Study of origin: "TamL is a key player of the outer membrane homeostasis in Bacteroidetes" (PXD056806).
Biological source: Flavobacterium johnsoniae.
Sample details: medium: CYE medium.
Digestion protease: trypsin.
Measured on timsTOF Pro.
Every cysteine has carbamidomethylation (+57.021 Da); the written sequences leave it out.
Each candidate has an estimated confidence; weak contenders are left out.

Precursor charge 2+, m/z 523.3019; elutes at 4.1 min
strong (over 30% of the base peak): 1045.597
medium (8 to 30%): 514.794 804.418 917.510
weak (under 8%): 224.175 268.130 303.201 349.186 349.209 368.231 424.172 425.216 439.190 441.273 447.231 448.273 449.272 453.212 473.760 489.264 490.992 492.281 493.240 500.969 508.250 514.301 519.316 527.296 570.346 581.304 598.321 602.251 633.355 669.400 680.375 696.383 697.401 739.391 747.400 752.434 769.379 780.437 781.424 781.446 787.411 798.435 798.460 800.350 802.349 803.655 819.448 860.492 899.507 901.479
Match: KLGNNAVTTK [0.99]
Chemical formula: C44H80N14O15; Share of listed intensity explained: 76%; Cleavages seen: 9 of 9; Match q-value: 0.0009; Protein match: RagB/SusD domain protein (Fjoh_0404, A5FMX2); Location: 473-482
Peak assignments: 1045.597 parent, 917.510 y9, 804.418 y8, 514.794 parent-NH3^2, 697.401 b7, 349.209 y3, 633.355 y6, 598.321 b6, 514.301 parent-H2O^2, 224.175 b2-H2O, 669.400 a7, 899.507 b9, 581.304 b6-NH3, 798.435 b8, 448.273 y4, 780.437 b8-H2O, 527.296 b5, 747.400 y7, 519.316 y5, 781.424 b8-NH3, 680.375 b7-NH3